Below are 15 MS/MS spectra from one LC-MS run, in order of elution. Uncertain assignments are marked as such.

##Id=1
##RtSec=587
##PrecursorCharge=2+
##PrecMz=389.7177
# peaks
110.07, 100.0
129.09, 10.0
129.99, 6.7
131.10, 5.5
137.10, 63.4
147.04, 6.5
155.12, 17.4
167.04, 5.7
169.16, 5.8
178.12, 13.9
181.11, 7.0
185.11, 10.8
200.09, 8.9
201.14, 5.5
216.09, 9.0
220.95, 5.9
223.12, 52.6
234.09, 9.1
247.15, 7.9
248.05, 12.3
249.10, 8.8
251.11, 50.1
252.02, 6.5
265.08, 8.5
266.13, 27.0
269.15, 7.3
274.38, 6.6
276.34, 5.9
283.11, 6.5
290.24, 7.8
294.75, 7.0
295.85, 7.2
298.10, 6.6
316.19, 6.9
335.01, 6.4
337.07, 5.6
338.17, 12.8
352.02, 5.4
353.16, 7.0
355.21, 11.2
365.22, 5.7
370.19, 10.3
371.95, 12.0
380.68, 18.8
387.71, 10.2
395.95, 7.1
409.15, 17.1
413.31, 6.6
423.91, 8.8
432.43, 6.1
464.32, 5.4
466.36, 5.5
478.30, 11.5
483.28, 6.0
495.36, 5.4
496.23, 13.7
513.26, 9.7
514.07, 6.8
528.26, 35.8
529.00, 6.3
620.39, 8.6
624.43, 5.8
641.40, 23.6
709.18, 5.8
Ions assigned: 155.12 is y1+; 283.11 is y2+; 370.19 is y3+; 528.26 is y5+; 641.40 is y6+; 251.11 is b2+; 338.17 is b3+; 409.15 is b4+; 496.23 is b5+; 137.10 is y1-H2O+; 266.13 is y2-NH3+; 353.16 is y3-NH3+; 478.30 is b5-H2O+; 223.12 is a2+; 265.08 is y2-H2O+ or y5++; 380.68 is precursor-H2O++
Best candidate: HLSASQK[Label:13C(6)15N(2)]
Match probability: 0.99
Mods: a heavy SILAC label on K7 | Molecular formula: C26[13C]6H55N9[15N]2O11 | Protein match: Cytochrome c oxidase subunit 4 isoform 1, mitochondrial (COX4I1, P13073) | Residues: 54-60 | Taxon: Homo sapiens | Precursor neutral mass: 777.421 Da

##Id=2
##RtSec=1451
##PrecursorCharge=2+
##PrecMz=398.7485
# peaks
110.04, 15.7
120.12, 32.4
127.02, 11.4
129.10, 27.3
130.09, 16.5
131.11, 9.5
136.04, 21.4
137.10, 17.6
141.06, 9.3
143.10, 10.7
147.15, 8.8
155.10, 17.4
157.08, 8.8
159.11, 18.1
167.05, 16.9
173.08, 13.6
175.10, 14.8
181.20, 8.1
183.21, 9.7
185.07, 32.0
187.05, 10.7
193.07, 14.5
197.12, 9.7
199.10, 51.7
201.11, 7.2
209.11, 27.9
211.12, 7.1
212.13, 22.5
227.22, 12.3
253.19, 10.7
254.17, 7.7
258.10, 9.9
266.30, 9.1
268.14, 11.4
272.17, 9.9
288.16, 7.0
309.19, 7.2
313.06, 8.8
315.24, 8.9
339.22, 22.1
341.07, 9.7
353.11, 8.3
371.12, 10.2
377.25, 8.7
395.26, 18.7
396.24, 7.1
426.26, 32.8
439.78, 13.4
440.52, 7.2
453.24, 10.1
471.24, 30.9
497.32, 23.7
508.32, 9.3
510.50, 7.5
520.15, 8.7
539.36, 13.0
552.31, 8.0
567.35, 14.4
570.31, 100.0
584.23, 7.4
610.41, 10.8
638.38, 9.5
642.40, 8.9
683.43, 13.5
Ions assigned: 185.07 is y1+; 313.06 is y3+; 471.24 is y5+; 570.31 is y6+; 683.43 is y7+; 227.22 is b2+; 167.05 is y1-H2O+; 552.31 is y6-H2O+; 209.11 is b2-H2O+; 309.19 is b3-NH3+; 199.10 is a2+; 584.23 is a7+
Best candidate: LIVGTAGR[Label:13C(6)15N(4)]
Match probability: 0.99
Mods: a heavy SILAC label on R8 | Molecular formula: C28[13C]6H63N7[15N]4O10 | Protein match: Mitotic checkpoint protein BUB3 (BUB3, O43684) | Residues: 150-157 | Taxon: Homo sapiens | Precursor neutral mass: 795.482 Da

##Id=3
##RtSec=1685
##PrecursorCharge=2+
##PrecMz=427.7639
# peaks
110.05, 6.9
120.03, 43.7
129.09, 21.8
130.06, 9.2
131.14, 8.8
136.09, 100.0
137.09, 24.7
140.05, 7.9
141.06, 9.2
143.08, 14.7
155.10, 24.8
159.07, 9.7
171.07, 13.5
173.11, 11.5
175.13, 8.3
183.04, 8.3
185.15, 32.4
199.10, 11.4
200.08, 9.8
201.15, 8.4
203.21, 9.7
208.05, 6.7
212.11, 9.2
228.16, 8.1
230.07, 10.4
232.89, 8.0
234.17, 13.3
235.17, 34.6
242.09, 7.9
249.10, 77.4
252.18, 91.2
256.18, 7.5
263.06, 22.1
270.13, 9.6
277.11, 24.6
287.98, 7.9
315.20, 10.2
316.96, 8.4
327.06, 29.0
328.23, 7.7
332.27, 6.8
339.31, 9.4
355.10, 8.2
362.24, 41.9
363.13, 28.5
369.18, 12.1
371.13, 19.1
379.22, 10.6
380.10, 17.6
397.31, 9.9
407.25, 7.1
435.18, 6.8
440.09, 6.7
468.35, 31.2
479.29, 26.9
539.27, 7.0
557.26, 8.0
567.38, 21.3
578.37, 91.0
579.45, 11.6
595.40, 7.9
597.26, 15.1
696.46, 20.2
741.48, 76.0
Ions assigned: 155.10 is y1+; 252.18 is y2+; 380.10 is y3+; 479.29 is y4+; 578.37 is y5+; 741.48 is y6+; 277.11 is b2+; 234.17 is y2-H2O+; 235.17 is y2-NH3+; 362.24 is y3-H2O+; 249.10 is a2+; 136.09 is Imm-Y; 579.45 is y5+ iso1
Best candidate: IYVVQPK[Label:13C(6)15N(2)]
Match probability: 0.99
Mods: a heavy SILAC label on K7 | Molecular formula: C35[13C]6H67N7[15N]2O10 | Protein match: C-Jun-amino-terminal kinase-interacting protein 4 (SPAG9, O60271) | Residues: 1068-1074 | Taxon: Homo sapiens | Precursor neutral mass: 853.513 Da

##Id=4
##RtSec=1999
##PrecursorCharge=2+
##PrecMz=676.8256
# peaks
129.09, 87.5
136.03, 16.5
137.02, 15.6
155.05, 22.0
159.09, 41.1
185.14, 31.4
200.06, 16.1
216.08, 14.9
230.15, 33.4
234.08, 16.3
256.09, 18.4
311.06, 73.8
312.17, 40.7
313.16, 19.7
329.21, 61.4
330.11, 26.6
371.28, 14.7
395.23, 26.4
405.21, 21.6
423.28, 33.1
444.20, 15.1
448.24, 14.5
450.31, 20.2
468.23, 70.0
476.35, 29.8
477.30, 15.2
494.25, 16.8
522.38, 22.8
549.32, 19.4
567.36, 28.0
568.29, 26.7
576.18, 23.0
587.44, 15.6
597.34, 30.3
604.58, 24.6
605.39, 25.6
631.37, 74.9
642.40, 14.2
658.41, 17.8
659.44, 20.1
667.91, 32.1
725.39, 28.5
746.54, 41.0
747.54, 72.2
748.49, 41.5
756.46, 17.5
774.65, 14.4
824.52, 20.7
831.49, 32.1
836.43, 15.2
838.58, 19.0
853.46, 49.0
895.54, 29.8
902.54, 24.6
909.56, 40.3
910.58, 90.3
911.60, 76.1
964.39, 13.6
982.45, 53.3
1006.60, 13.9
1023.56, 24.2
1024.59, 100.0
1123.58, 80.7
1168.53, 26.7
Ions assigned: 468.23 is y4+; 597.34 is y5+; 725.39 is y6+; 853.46 is y7+; 982.45 is y8+; 756.46 is b6+; 450.31 is y4-H2O+; 836.43 is y7-NH3+; 185.14 is y1+ or b2+; 371.28 is y3+ or b3+; 964.39 is b8-H2O+ or y8-H2O+; 1168.53 is y9+ or b10+; 667.91 is precursor-H2O++; 159.09 is Imm-W
Best candidate: LAWEQQEPGER[Label:13C(6)15N(4)]
Match probability: 0.99
Mods: a heavy SILAC label on R11 | Molecular formula: C52[13C]6H87N13[15N]4O20 | Protein match: Ribosome biogenesis protein BOP1 (BOP1, Q14137) | Residues: 328-338 | Taxon: Homo sapiens | Precursor neutral mass: 1351.637 Da

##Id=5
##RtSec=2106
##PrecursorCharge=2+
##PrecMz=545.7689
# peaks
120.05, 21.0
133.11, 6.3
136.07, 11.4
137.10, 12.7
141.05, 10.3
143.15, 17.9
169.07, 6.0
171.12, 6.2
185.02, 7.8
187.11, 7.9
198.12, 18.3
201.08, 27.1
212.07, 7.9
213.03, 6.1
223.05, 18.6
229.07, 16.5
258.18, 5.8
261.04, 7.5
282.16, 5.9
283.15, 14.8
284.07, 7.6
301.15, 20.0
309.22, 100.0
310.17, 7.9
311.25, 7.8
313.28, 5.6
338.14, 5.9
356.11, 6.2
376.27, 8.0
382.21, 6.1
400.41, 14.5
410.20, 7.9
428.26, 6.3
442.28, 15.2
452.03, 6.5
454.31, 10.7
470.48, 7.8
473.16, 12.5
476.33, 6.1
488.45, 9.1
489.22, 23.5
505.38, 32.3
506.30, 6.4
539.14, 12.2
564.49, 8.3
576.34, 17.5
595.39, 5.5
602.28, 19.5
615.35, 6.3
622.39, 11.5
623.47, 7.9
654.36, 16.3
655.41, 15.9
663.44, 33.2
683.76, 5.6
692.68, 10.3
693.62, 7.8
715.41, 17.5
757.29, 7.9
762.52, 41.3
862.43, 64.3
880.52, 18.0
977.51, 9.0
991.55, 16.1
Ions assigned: 313.28 is y3+; 473.16 is y4+; 602.28 is y5+; 715.41 is y6+; 862.43 is y7+; 991.55 is y8+; 229.07 is b2+; 376.27 is b3+; 489.22 is b4+; 137.10 is y1-H2O+; 201.08 is a2+; 120.05 is Imm-F
Best candidate: VEFLEC[Carbamidomethyl]SAK[Label:13C(6)15N(2)]
Match probability: 0.99
Mods: carbamidomethylation on C6 and a heavy SILAC label on K9 | Molecular formula: C41[13C]6H75N9[15N]2O16S | Protein match: Signal recognition particle receptor subunit beta (SRPRB, Q9Y5M8) | Residues: 241-249 | Taxon: Homo sapiens | Precursor neutral mass: 1089.523 Da

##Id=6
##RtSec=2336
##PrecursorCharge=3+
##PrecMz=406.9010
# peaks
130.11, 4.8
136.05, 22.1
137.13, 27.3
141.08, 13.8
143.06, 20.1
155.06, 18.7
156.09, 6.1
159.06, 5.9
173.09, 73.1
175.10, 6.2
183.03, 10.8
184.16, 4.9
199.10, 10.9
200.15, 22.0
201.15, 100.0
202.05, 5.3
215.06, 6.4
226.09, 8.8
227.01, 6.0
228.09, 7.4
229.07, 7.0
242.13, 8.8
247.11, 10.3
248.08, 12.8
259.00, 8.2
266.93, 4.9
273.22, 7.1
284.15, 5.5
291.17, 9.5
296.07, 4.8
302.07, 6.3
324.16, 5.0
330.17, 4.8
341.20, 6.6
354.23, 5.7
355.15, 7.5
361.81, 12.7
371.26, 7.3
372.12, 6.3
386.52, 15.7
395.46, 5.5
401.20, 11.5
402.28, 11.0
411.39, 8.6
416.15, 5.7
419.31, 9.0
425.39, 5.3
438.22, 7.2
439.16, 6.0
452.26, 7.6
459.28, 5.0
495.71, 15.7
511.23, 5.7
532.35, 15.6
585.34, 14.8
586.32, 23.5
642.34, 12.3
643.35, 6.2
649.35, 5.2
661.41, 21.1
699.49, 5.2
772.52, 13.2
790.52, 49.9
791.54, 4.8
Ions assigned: 155.06 is y1+; 291.17 is y2+; 419.31 is y3+; 532.35 is y4+; 661.41 is y5+; 790.52 is y6+; 452.26 is y7++; 495.71 is y8++; 137.13 is y1-H2O+; 273.22 is y2-H2O+; 201.15 is a2+; 791.54 is y6+ iso1
Best candidate: DLSLEEIQK[Label:13C(6)15N(2)]K[Label:13C(6)15N(2)]
Match probability: 0.99
Mods: a heavy SILAC label on K9 and a heavy SILAC label on K10 | Molecular formula: C40[13C]12H91N9[15N]4O19 | Precursor neutral mass: 1217.681 Da

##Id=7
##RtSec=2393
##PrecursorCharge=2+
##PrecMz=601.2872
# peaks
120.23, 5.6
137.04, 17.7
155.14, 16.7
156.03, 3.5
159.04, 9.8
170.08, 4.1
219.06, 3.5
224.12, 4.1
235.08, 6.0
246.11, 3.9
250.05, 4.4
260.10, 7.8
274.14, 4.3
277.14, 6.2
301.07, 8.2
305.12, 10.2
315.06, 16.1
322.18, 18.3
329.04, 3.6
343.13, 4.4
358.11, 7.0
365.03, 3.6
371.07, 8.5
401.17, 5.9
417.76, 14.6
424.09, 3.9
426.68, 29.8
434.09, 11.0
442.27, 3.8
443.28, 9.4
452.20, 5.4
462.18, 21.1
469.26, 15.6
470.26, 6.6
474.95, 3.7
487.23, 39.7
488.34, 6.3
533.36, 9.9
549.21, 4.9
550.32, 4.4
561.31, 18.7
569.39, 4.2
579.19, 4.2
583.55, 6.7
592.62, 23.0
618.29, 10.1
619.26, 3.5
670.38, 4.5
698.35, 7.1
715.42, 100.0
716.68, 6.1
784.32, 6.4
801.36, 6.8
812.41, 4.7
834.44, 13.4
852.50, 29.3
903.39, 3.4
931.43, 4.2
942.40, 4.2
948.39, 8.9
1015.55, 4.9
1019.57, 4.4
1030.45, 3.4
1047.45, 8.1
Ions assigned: 155.14 is y1+; 561.31 is y4+; 618.29 is y5+; 715.42 is y6+; 852.50 is y7+; 426.68 is y7++; 1015.55 is y8+; 487.23 is b3+; 801.36 is b6+; 948.39 is b7+; 1047.45 is b8+; 137.04 is y1-H2O+; 698.35 is y6-NH3+; 834.44 is y7-H2O+; 469.26 is b3-H2O+; 322.18 is a2+; 592.62 is precursor-H2O++; 120.23 is Imm-F; 470.26 is b3-H2O+ iso1; 488.34 is b3+ iso1; 619.26 is y5+ iso1
Best candidate: WYHPGC[Carbamidomethyl]FVK[Label:13C(6)15N(2)]
Match probability: 0.99
Mods: carbamidomethylation on C6 and a heavy SILAC label on K9 | Molecular formula: C52[13C]6H76N12[15N]2O12S | Protein match: Poly [ADP-ribose] polymerase 1 (PARP1, P09874) | Residues: 157-165 | Taxon: Homo sapiens | Precursor neutral mass: 1200.560 Da

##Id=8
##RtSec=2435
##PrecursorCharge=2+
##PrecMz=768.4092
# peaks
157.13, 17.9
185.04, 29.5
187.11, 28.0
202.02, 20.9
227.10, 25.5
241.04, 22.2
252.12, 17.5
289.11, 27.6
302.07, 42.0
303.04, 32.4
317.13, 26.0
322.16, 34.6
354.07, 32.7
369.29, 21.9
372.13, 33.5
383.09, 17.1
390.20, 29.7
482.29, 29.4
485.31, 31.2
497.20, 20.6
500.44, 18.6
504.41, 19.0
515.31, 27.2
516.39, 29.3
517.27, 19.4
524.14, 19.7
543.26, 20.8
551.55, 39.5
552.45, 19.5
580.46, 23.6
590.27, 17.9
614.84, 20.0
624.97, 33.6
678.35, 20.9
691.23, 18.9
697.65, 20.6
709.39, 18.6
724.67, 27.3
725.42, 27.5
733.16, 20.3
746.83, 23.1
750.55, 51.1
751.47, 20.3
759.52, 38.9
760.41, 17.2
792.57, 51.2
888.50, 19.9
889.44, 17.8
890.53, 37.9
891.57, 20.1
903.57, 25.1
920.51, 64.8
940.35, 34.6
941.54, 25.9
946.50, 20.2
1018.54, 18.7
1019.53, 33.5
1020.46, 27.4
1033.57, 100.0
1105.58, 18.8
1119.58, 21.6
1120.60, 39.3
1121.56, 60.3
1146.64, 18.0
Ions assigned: 252.12 is y2+; 482.29 is y4+; 678.35 is y6+; 792.57 is y7+; 920.51 is y8+; 1033.57 is y9+; 1146.64 is y10+; 202.02 is b2+; 289.11 is b3+; 390.20 is b4+; 185.04 is b2-NH3+; 372.13 is b4-H2O+; 485.31 is b5-H2O+; 759.52 is precursor-H2O++
Best candidate: NSSTIIQNPVETPK[Label:13C(6)15N(2)]
Match probability: 0.99
Mods: a heavy SILAC label on K14 | Molecular formula: C59[13C]6H110N16[15N]2O24 | Protein match: Coilin (COIL, P38432) | Residues: 445-458 | Taxon: Homo sapiens | Precursor neutral mass: 1534.804 Da

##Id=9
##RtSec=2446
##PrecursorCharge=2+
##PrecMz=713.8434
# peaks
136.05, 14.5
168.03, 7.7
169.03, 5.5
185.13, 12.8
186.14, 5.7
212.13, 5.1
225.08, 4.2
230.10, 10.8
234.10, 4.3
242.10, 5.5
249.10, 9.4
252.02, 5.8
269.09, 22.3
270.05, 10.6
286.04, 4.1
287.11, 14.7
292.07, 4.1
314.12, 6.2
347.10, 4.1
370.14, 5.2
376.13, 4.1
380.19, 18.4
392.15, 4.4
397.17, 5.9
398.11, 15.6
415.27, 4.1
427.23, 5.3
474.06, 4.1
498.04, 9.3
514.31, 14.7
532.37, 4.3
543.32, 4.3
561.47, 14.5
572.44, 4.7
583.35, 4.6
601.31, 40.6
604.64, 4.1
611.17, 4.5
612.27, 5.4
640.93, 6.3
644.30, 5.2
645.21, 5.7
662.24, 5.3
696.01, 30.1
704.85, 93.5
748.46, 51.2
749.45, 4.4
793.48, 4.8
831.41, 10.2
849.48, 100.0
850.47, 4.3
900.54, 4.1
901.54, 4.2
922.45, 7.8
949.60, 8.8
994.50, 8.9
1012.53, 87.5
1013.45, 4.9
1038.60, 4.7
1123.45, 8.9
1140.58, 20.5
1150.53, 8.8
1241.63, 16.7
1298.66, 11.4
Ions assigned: 185.13 is y1+; 314.12 is y2+; 427.23 is y3+; 514.31 is y4+; 601.31 is y5+; 748.46 is y6+; 849.48 is y7+; 1012.53 is y8+; 1140.58 is y9+; 1241.63 is y10+; 1298.66 is y11+; 186.14 is b2+; 287.11 is b3+; 415.27 is b4+; 583.35 is y5-H2O+; 831.41 is y7-H2O+; 994.50 is y8-H2O+; 269.09 is b3-H2O+; 397.17 is b4-H2O+; 398.11 is b4-NH3+; 662.24 is b6-NH3+; 704.85 is precursor-H2O++; 136.05 is Imm-Y; 749.45 is y6+ iso1; 850.47 is y7+ iso1; 1013.45 is y8+ iso1
Best candidate: QGTQYTFSSIER[Label:13C(6)15N(4)]
Match probability: 0.99
Mods: a heavy SILAC label on R12 | Molecular formula: C55[13C]6H93N13[15N]4O22 | Protein match: FACT complex subunit SSRP1 (SSRP1, Q08945) | Residues: 397-408 | Taxon: Homo sapiens | Precursor neutral mass: 1425.672 Da

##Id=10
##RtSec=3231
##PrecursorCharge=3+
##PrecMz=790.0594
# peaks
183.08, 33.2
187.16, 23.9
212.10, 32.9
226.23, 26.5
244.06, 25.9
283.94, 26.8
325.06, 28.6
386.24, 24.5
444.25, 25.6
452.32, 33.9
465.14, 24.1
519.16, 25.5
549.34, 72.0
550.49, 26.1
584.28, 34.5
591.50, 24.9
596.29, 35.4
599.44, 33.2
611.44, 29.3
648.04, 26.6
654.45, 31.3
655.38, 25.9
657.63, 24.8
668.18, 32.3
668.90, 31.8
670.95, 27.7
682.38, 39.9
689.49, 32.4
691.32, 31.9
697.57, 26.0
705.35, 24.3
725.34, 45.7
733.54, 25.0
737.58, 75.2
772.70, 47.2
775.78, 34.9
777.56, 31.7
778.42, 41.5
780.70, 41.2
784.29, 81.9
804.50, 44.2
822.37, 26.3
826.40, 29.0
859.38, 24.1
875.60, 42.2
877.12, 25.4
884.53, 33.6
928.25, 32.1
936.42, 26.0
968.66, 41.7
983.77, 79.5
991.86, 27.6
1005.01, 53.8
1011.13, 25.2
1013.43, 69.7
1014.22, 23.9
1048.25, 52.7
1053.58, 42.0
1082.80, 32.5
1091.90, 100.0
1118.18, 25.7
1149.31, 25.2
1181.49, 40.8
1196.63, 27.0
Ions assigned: 689.49 is y6+; 859.38 is y8+; 1053.58 is y9+; 668.90 is y12++; 725.34 is y13++; 775.78 is y14++; 804.50 is y15++; 884.53 is y16++; 928.25 is y17++; 1013.43 is y19++; 244.06 is y2-H2O+; 325.06 is b3-H2O+; 784.29 is precursor-H2O+++
Best candidate: QTIGNSC[Carbamidomethyl]GTIGLIH[Carbamidomethyl]AVANNQDK
Match probability: 0.75
Precursor neutral mass: 2367.156 Da

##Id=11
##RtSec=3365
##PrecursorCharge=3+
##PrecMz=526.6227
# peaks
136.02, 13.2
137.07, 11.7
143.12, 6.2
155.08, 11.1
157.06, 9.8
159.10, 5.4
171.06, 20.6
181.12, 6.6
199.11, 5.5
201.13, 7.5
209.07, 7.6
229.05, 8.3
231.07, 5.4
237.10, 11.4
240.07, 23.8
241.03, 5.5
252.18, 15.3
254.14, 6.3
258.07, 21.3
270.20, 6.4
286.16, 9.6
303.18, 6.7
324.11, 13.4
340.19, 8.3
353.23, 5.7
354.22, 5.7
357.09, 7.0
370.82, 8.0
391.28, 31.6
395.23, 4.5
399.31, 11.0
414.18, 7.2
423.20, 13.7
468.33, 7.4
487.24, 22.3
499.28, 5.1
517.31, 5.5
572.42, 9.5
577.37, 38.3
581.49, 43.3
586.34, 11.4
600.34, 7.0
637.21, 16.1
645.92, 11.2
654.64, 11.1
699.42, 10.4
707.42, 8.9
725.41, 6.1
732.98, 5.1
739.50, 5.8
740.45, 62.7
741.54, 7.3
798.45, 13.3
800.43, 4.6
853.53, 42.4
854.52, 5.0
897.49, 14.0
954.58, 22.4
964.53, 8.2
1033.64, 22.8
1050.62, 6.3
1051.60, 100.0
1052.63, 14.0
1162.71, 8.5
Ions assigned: 303.18 is y2+; 572.42 is y4+; 581.49 is y9++; 645.92 is y10++; 286.16 is b3+; 157.06 is y1-H2O+; 739.50 is y6-NH3+; 159.10 is a2+; 258.07 is a3+
Best candidate: ADVEEEFLALRKR with an M+2 precursor
Match probability: 0.35
Precursor neutral mass: 1576.846 Da (M+2 peak)

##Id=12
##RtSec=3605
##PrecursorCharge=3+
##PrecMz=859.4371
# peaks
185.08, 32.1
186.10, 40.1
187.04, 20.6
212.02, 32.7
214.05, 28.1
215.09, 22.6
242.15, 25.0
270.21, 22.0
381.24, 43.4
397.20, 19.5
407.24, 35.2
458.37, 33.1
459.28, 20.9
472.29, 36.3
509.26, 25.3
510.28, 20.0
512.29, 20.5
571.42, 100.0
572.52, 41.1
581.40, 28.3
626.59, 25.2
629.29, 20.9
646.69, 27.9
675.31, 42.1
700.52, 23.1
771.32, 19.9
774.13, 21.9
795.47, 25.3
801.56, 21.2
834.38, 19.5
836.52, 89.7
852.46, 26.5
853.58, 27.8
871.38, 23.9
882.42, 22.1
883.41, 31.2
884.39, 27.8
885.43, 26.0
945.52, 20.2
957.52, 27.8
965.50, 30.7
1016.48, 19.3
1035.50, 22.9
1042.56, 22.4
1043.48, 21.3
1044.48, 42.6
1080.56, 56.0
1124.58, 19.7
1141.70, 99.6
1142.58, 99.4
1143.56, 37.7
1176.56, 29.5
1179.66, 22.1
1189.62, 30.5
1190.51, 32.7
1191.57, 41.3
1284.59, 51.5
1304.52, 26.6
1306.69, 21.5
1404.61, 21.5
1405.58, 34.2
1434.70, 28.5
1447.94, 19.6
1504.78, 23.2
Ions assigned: 185.08 is y1+; 381.24 is y3+; 509.26 is y4+; 836.52 is y7+; 965.50 is y8+; 1080.56 is y9+; 1284.59 is y11+; 945.52 is b10+; 1179.66 is b12+; 646.69 is b13++; 675.31 is b14++; 871.38 is b17++; 581.40 is b12-H2O++; 853.58 is precursor-H2O+++
Best candidate: VLR[Label:13C(6)15N(4)]PPGGGSNFSLGFDEPTEQPVR[Label:13C(6)15N(4)]
Match probability: 0.90
Mods: a heavy SILAC label on R3 and a heavy SILAC label on R24 | Molecular formula: C101[13C]12H174N24[15N]8O36 | Protein match: Jupiter microtubule associated homolog 1 (JPT1, Q9UK76) | Residues: 20-43 | Taxon: Homo sapiens | Precursor neutral mass: 2575.289 Da

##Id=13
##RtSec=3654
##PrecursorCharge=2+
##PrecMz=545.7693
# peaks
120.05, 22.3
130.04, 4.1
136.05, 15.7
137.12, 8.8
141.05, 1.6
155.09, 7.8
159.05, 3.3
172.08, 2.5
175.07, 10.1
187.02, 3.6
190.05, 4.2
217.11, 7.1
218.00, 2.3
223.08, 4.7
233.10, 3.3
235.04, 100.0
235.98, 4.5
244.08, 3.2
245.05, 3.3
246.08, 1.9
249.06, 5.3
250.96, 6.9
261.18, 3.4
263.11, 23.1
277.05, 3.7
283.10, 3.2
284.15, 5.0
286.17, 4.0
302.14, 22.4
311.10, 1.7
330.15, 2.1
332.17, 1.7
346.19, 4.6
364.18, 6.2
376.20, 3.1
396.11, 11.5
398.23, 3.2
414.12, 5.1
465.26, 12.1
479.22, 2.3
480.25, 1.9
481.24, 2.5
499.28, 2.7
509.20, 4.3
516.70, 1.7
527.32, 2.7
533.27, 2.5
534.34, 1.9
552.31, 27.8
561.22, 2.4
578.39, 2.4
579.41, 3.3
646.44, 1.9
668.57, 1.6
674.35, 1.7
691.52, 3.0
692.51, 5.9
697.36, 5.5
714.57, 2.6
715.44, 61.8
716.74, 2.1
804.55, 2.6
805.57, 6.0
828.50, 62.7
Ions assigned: 155.09 is y1+; 302.14 is y2+; 465.26 is y3+; 552.31 is y4+; 715.44 is y5+; 828.50 is y6+; 263.11 is b2+; 376.20 is b3+; 284.15 is y2-H2O+; 697.36 is y5-H2O+; 245.05 is b2-H2O+; 235.04 is a2+; 120.05 is Imm-F; 136.05 is Imm-Y
Best candidate: DFLYSYFK[Label:13C(6)15N(2)]
Match probability: 0.99
Mods: a heavy SILAC label on K8 | Molecular formula: C49[13C]6H71N7[15N]2O14 | Protein match: Leukotriene A-4 hydrolase (LTA4H, P09960) | Residues: 427-434 | Taxon: Homo sapiens | Precursor neutral mass: 1089.524 Da

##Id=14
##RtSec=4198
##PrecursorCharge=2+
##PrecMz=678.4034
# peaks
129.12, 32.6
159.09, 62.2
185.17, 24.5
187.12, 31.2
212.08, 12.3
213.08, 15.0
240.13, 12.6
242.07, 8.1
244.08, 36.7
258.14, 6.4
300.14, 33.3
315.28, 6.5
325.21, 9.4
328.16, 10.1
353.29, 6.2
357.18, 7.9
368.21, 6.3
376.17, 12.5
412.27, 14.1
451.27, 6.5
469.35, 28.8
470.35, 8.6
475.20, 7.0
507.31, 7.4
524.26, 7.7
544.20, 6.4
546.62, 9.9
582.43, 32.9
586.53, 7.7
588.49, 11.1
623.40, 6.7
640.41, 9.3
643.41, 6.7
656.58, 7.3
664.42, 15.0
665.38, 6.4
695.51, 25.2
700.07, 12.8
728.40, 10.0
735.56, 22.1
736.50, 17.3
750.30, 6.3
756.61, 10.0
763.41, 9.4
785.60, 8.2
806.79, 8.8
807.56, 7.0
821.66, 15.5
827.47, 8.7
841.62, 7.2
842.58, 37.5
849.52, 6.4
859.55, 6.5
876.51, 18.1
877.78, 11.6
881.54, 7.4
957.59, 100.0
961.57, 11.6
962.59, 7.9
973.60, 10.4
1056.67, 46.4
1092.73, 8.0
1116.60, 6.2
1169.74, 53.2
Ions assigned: 325.21 is y3+; 412.27 is y4+; 469.35 is y5+; 582.43 is y6+; 695.51 is y7+; 842.58 is y8+; 957.59 is y9+; 1056.67 is y10+; 1169.74 is y11+; 187.12 is b2+; 300.14 is b3+; 451.27 is y5-H2O+; 643.41 is b6-H2O+; 159.09 is a2+; 859.55 is a8+; 470.35 is y5+ iso1
Best candidate: SVLVDFLIGSGLK[Label:13C(6)15N(2)]
Match probability: 0.99
Mods: a heavy SILAC label on K13 | Molecular formula: C57[13C]6H106N12[15N]2O18 | Protein match: Inositol-3-phosphate synthase 1 (ISYNA1, Q9NPH2) | Residues: 313-325 | Taxon: Homo sapiens | Precursor neutral mass: 1354.792 Da

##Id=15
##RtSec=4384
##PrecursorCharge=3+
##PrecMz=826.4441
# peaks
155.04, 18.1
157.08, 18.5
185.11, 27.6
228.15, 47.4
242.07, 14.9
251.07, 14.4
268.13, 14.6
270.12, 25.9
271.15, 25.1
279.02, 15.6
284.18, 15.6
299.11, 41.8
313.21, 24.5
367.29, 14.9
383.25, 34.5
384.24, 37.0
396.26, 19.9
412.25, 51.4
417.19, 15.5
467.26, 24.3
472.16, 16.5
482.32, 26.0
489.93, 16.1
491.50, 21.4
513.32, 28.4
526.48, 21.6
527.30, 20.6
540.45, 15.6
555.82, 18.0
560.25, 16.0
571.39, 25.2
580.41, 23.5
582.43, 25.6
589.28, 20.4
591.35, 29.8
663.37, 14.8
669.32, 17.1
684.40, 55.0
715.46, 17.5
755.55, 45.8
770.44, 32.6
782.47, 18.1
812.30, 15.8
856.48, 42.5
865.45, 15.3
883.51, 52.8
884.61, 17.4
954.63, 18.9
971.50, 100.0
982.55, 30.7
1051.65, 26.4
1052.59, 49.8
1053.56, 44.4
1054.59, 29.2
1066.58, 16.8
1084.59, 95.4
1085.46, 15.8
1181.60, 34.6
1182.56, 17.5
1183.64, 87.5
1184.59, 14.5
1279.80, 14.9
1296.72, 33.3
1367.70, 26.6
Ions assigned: 155.04 is y1+; 270.12 is y2+; 383.25 is y3+; 482.32 is y4+; 684.40 is y6+; 755.55 is y7+; 856.48 is y8+; 971.50 is y9+; 1084.59 is y10+; 1183.64 is y11+; 1296.72 is y12+; 1367.70 is y13+; 157.08 is b2+; 228.15 is b3+; 299.11 is b4+; 412.25 is b5+; 513.32 is b6+; 715.46 is b8+; 812.30 is b9+; 883.51 is b10+; 982.55 is b11+; 555.82 is b12++; 1181.60 is b13+; 591.35 is b13++; 580.41 is y5-NH3+; 1066.58 is y10-H2O+; 865.45 is b10-H2O+; 384.24 is a5+; 582.43 is b13-H2O++ or b7-H2O+; 884.61 is b10+ iso1; 1085.46 is y10+ iso1; 1182.56 is b13+ iso1; 1184.59 is y11+ iso1
Best candidate: GVAALTSDPAVQAIVLDTASDVLDK[Label:13C(6)15N(2)]
Match probability: 0.99
Mods: a heavy SILAC label on K25 | Molecular formula: C101[13C]6H181N25[15N]2O39 | Protein match: Talin-1 (TLN1, Q9Y490) | Residues: 1137-1161 | Taxon: Homo sapiens | Precursor neutral mass: 2476.310 Da

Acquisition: The sample comes from Homo sapiens. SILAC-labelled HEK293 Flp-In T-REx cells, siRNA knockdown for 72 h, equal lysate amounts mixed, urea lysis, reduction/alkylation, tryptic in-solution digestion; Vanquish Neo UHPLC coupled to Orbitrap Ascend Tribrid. Conditions of this sample: strain: HEK293 Flp-In T-REx; material: whole cell lysate; medium: SILAC DMEM high glucose with 10% dialyzed FBS; time: 72 h after siRNA transfection; silac mix: TRABD siRNA versus non-targeting siRNA. The sample was digested using trypsin. Setup: Orbitrap Ascend, HCD. Fragment tolerance: 0.5 m/z.